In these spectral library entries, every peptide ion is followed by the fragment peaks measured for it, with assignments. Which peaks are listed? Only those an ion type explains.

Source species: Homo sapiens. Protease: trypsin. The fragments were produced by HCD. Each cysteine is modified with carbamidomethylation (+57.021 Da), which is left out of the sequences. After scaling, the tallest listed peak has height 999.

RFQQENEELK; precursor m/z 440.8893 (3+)
112.088 | 50 immonium R-NH3
120.081 | 41 immonium F
129.103 | 113 y1-H2O
130.087 | 171 y1-NH3
147.113 | 318 y1
226.082 | 38 internal EN-H2O
244.093 | 67 internal EN
260.197 | 430 y2
276.182 | 194 a2
304.177 | 999 b2
371.230 | 113 y3-H2O
373.136 | 227 internal ENE
389.241 | 75 y3
404.242 | 72 a3
415.208 | 73 b3-NH3
432.237 | 661 b3
500.273 | 192 y4-H2O
518.282 | 193 y4
532.301 | 99 a4
543.266 | 92 b4-NH3
560.294 | 400 b4
615.296 | 181 y5-NH3
632.327 | 534 y5
743.355 | 94 y6-H2O
761.368 | 272 y6
872.404 | 88 y7-NH3
How sure: near certain, 99%

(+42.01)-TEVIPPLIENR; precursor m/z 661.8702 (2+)
102.056 | 86 immonium E
116.071 | 105 a1
175.119 | 91 y1
183.150 | 43 internal IP-CO
211.144 | 98 internal IP
215.140 | 52 internal IE-CO
243.134 | 83 internal IE
245.113 | 367 a2
255.098 | 203 b2-H2O
272.135 | 34 y2-NH3
273.108 | 999 b2
289.162 | 132 y2
308.197 | 99 internal IPP
344.182 | 96 a3
354.164 | 36 b3-H2O
371.217 | 87 y6++
372.178 | 228 b3
418.203 | 36 y3
419.745 | 156 y7++
531.291 | 90 y4
741.422 | 196 y6
821.446 | 93 y7-NH3
838.478 | 890 y7
951.579 | 154 y8
1050.618 | 36 y9
How sure: near certain, 99%

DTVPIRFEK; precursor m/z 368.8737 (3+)
120.081 | 56 immonium F
129.102 | 487 y1-H2O
130.087 | 356 y1-NH3
147.113 | 335 y1
189.087 | 999 a2
199.071 | 302 b2-H2O
217.083 | 492 b2
298.141 | 243 b3-H2O
367.245 | 107 internal PIR
395.235 | 604 y6++
423.226 | 57 y3
444.767 | 92 y7++
579.325 | 395 y4
643.359 | 401 internal PIRFE
692.407 | 470 y5
789.461 | 510 y6
How sure: near certain, 99%

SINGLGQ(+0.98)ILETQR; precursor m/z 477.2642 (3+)
158.095 | 37 y1-NH3
172.074 | 176 internal NG
173.131 | 824 a2
175.122 | 268 y1
187.074 | 41 internal GQ(+0.98)
201.126 | 152 b2
215.142 | 103 internal Q(+0.98)I-CO
228.137 | 33 internal IN
243.137 | 86 internal Q(+0.98)I
285.159 | 246 internal ING
286.154 | 107 y2-NH3
300.159 | 40 internal LGQ(+0.98)
303.181 | 134 y2
354.182 | 127 b4-H2O
372.192 | 32 b4
387.205 | 34 y3-NH3
404.231 | 484 y3
467.265 | 94 b5-H2O
468.252 | 30 b5-NH3
515.266 | 171 y4-H2O
516.251 | 139 y4-NH3
524.287 | 41 b6-H2O
533.276 | 999 y4
628.348 | 41 y5-H2O
629.333 | 32 y5-NH3
646.361 | 705 y5
653.338 | 195 b7-H2O
671.343 | 91 b7
759.453 | 167 y6
888.481 | 39 y7
927.500 | 33 y8-H2O
945.511 | 289 y8
How sure: near certain, 99%

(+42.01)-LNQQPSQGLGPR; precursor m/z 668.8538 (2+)
128.107 | 141 a1
156.102 | 169 b1
175.120 | 34 y1
243.110 | 292 internal NQ
257.125 | 57 internal QQ
270.146 | 75 b2
272.170 | 17 y2
329.194 | 184 y3
371.169 | 64 internal NQQ
380.196 | 19 b3-H2O
398.206 | 84 b3
461.249 | 17 y9-H2O++
499.300 | 128 y5
509.237 | 27 b4-NH3
526.264 | 28 b4
610.338 | 23 y6-NH3
714.391 | 29 y7
793.437 | 68 y8-H2O
811.445 | 999 y8
922.479 | 56 y9-NH3
939.503 | 97 y9
How sure: near certain, 99%